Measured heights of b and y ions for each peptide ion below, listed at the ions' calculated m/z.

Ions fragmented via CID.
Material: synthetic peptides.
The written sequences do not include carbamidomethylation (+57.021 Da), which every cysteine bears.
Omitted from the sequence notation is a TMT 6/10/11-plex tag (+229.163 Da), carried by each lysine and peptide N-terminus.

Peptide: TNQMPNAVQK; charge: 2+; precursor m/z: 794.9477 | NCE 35
331.218 (600) <b1>
376.276 (1801) <y1>
443.271 (100) <y6^2>
445.261 (1000) <b2>
504.334 (2600) <y2>
573.319 (3899) <b3>
603.403 (1000) <y3>
674.440 (1100) <y4>
704.360 (6099) <b4>
788.483 (300) <y5>
885.536 (10000) <y6>
915.456 (600) <b6>
986.493 (1200) <b7>
1016.576 (2000) <y7>
1085.561 (2300) <b8>
1144.635 (500) <y8>
1213.620 (1400) <b9>
1258.677 (600) <y9>

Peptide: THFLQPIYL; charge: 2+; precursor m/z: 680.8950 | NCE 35
295.165 (1100) <y2>
364.718 (200) <b4^2>
428.748 (4099) <b5^2>
468.277 (300) <b2>
477.274 (1200) <b6^2>
505.302 (4399) <y4>
533.816 (6201) <b7^2>
615.345 (10000) <b3>
633.361 (600) <y5>
728.429 (1400) <b4>
856.488 (8599) <b5>
1066.625 (700) <b7>

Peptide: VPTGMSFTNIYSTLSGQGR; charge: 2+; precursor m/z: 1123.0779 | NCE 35
329.239 (1300) <b1>
417.220 (300) <y4>
504.252 (900) <y5>
527.339 (400) <b3>
584.361 (400) <b4>
617.337 (700) <y6>
715.401 (600) <b5>
718.384 (700) <y7>
722.365 (100) <y13^2>
802.433 (500) <b6>
805.416 (2000) <y8>
859.912 (200) <y16^2>
910.436 (100) <y17^2>
949.501 (1100) <b7>
958.962 (3401) <y18^2>
968.480 (3401) <y9>
1050.549 (400) <b8>
1081.564 (1300) <y10>
1164.592 (900) <b9>
1195.607 (1200) <y11>
1277.676 (1200) <b10>
1296.654 (1600) <y12>
1440.740 (800) <b11>
1443.723 (1000) <y13>
1527.771 (300) <b12>
1530.755 (1700) <y14>
1628.819 (100) <b13>
1661.795 (400) <y15>
1718.817 (700) <y16>
1741.903 (200) <b14>
1819.864 (300) <y17>
1828.935 (200) <b15>
1916.917 (10000) <y18>

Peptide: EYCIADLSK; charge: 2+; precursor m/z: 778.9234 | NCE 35
359.213 (1700) <b1>
376.276 (1400) <y1>
463.308 (1801) <y2>
522.276 (1400) <b2>
576.392 (10000) <y3>
682.307 (2500) <b3>
691.419 (1899) <y4>
762.456 (2900) <y5>
795.391 (1600) <b4>
866.428 (1500) <b5>
875.540 (1300) <y6>
981.455 (9502) <b6>
1035.571 (1500) <y7>
1094.539 (1300) <b7>
1181.571 (800) <b8>
1198.634 (2300) <y8>

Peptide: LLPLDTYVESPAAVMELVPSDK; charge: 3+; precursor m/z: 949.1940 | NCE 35
376.276 (404) <y1>
456.338 (303) <b2>
578.335 (101) <y3>
675.387 (10000) <y4>
774.456 (1918) <y5>
781.502 (101) <b5>
851.450 (606) <y14^2>
882.550 (202) <b6>
887.540 (303) <y6>
900.984 (101) <y15^2>
982.516 (101) <y16^2>
1016.583 (202) <y7>
1045.613 (202) <b7>
1144.682 (404) <b8>
1147.623 (202) <y8>
1273.724 (505) <b9>
1360.756 (404) <b10>
1599.883 (101) <b13>
1698.952 (202) <b14>

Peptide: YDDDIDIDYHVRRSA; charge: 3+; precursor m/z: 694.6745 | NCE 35
333.188 (200) <y3>
363.212 (100) <y6^2>
393.234 (200) <b1>
444.744 (8701) <y7^2>
502.257 (400) <y8^2>
508.260 (900) <b2>
558.799 (10000) <y9^2>
588.358 (200) <y5>
616.313 (300) <y10^2>
623.287 (1700) <b3>
672.855 (7002) <y11^2>
725.417 (100) <y6>
730.368 (1899) <y12^2>
738.314 (4600) <b4>
747.833 (300) <b10^2>
787.882 (1300) <y13^2>
797.367 (200) <b11^2>
845.395 (400) <y14^2>
851.398 (500) <b5>
875.418 (300) <b12^2>
888.480 (300) <y7>
953.468 (200) <b13^2>
966.425 (5298) <b6>
1079.509 (200) <b7>
1194.536 (3101) <b8>
1357.600 (200) <b9>

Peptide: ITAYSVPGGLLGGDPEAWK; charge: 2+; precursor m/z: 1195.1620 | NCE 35
343.254 (100) <b1>
376.276 (400) <y1>
444.302 (400) <b2>
515.339 (900) <b3>
562.355 (400) <y2>
633.392 (900) <y3>
678.402 (1600) <b4>
763.414 (300) <y13^2>
765.434 (3000) <b5>
859.488 (9600) <y5>
864.503 (4299) <b6>
961.556 (100) <b7>
974.514 (300) <y6>
1018.577 (300) <b8>
1024.039 (100) <y18^2>
1031.536 (700) <y7>
1075.599 (500) <b9>
1088.557 (1200) <y8>
1201.641 (200) <y9>
1301.767 (800) <b11>
1314.725 (200) <y10>
1358.788 (300) <b12>
1371.747 (300) <y11>
1415.810 (200) <b13>
1428.768 (400) <y12>
1525.821 (10000) <y13>
1530.837 (5400) <b14>
1624.890 (500) <y14>
1711.922 (800) <y15>
1756.932 (300) <b16>
1827.969 (200) <b17>
1874.985 (300) <y16>
1946.022 (100) <y17>

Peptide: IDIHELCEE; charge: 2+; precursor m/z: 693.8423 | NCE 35
277.103 (300) <y2>
343.254 (1700) <b1>
354.716 (600) <b4^2>
419.237 (4299) <b5^2>
437.134 (3101) <y3>
458.281 (5801) <b2>
465.205 (300) <y7^2>
475.779 (5098) <b6^2>
522.719 (200) <y8^2>
550.218 (1500) <y4>
555.794 (5601) <b7^2>
571.365 (2500) <b3>
620.316 (10000) <b8^2>
679.260 (3101) <y5>
708.424 (2600) <b4>
816.319 (700) <y6>
837.467 (4299) <b5>
929.403 (2500) <y7>
950.551 (6499) <b6>
1044.430 (400) <y8>
1110.582 (600) <b7>

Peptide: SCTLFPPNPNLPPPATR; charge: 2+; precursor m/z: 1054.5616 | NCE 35
444.257 (100) <y4>
477.233 (300) <b2>
541.309 (300) <y5>
578.281 (1300) <b3>
635.849 (400) <y12^2>
638.362 (3000) <y6>
691.365 (3899) <b4>
751.446 (300) <y7>
838.433 (7598) <b5>
935.486 (500) <b6>
962.542 (1500) <y9>
1032.539 (400) <b7>
1076.585 (300) <y10>
1146.582 (1100) <b8>
1173.637 (900) <y11>
1270.690 (10000) <y12>
1357.677 (300) <b10>
1417.759 (1400) <y13>
1470.761 (1400) <b11>
1530.843 (300) <y14>
1567.814 (100) <b12>
1631.890 (100) <y15>
1934.004 (100) <b16>

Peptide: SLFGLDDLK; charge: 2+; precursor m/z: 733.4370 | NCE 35
317.202 (1200) <b1>
376.276 (2200) <y1>
430.286 (2200) <b2>
445.263 (100) <y6^2>
489.360 (10000) <y2>
575.339 (100) <y8^2>
577.355 (2100) <b3>
604.387 (4900) <y3>
634.376 (1500) <b4>
719.414 (2600) <y4>
747.460 (800) <b5>
832.498 (800) <y5>
862.487 (5000) <b6>
889.519 (2900) <y6>
977.514 (7998) <b7>
1036.588 (1899) <y7>
1090.598 (800) <b8>
1149.672 (800) <y8>

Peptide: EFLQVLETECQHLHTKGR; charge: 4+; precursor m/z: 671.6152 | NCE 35
230.820 (400) <y4^3>
232.140 (100) <y2>
295.203 (200) <y3^2>
345.727 (400) <y4^2>
359.213 (300) <b1>
359.887 (200) <y7^3>
414.256 (2200) <y5^2>
455.917 (100) <y9^3>
470.798 (900) <y6^2>
498.931 (100) <y10^3>
506.281 (2000) <b2>
539.328 (1300) <y7^2>
589.398 (300) <y3>
603.357 (1000) <y8^2>
619.365 (2800) <b3>
646.346 (1899) <y14^3>
683.372 (1200) <y9^2>
689.032 (200) <y15^3>
690.446 (200) <y4>
699.021 (100) <b15^3>
726.727 (200) <y16^3>
747.424 (7598) <b4>
775.749 (100) <y17^3>
798.417 (8901) <y11^2>
818.107 (600) <b16^3>
827.505 (400) <y5>
837.114 (400) <b17^3>
846.492 (5400) <b5>
862.939 (10000) <y12^2>
872.432 (900) <b12^2>
919.481 (6299) <y13^2>
928.974 (1700) <b13^2>
940.589 (200) <y6>
959.576 (1100) <b6>
969.015 (1801) <y14^2>
997.504 (500) <b14^2>
1088.619 (600) <b7>
1089.586 (400) <y16^2>
1189.667 (200) <b8>

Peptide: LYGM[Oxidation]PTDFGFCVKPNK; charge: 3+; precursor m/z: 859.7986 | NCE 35
343.254 (1700) <b1>
376.276 (3000) <y1>
472.818 (1300) <y4^2>
490.319 (500) <y2>
506.318 (1400) <b2>
522.352 (800) <y5^2>
563.339 (1600) <b3>
587.371 (8198) <y3>
602.368 (1899) <y6^2>
675.902 (1000) <y7^2>
704.413 (1400) <y8^2>
710.374 (1899) <b4>
777.947 (10000) <y9^2>
807.427 (700) <b5>
835.460 (1000) <y10^2>
885.984 (300) <y11^2>
908.475 (300) <b6>
934.511 (7598) <y12^2>
944.629 (2300) <y4>
996.012 (6401) <b13^2>
1008.028 (500) <y13^2>
1023.502 (3301) <b7>
1036.539 (1300) <y14^2>
1043.698 (700) <y5>
1044.539 (500) <b14^2>
1101.560 (900) <b15^2>
1118.071 (2400) <y15^2>
1170.570 (1100) <b8>
1203.728 (1400) <y6>
1227.592 (500) <b9>
1350.797 (100) <y7>
1374.660 (400) <b10>
1407.818 (400) <y8>
1554.887 (300) <y9>
1633.759 (200) <b12>
1770.961 (100) <y11>

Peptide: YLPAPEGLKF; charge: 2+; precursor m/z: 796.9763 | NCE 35
393.234 (4299) <b1>
460.276 (200) <y6^2>
506.318 (5098) <b2>
523.344 (700) <y2>
544.321 (100) <y8^2>
600.863 (200) <y9^2>
603.370 (200) <b3>
636.428 (200) <y3>
674.407 (1500) <b4>
693.450 (1600) <y4>
714.437 (1700) <b9^2>
822.492 (100) <y5>
900.503 (700) <b6>
919.545 (3501) <y6>
957.524 (100) <b7>
990.582 (500) <y7>
1070.608 (400) <b8>
1087.635 (10000) <y8>
1200.719 (1400) <y9>

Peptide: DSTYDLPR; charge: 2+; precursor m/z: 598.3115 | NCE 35
175.119 (400) <y1>
272.172 (300) <y2>
332.177 (200) <y5^2>
345.197 (500) <b1>
385.256 (6299) <y3>
432.229 (200) <b2>
500.283 (200) <y4>
533.277 (300) <b3>
663.346 (200) <y5>
696.340 (300) <b4>
764.394 (100) <y6>
811.367 (10000) <b5>
851.426 (700) <y7>
924.451 (1200) <b6>
1021.504 (200) <b7>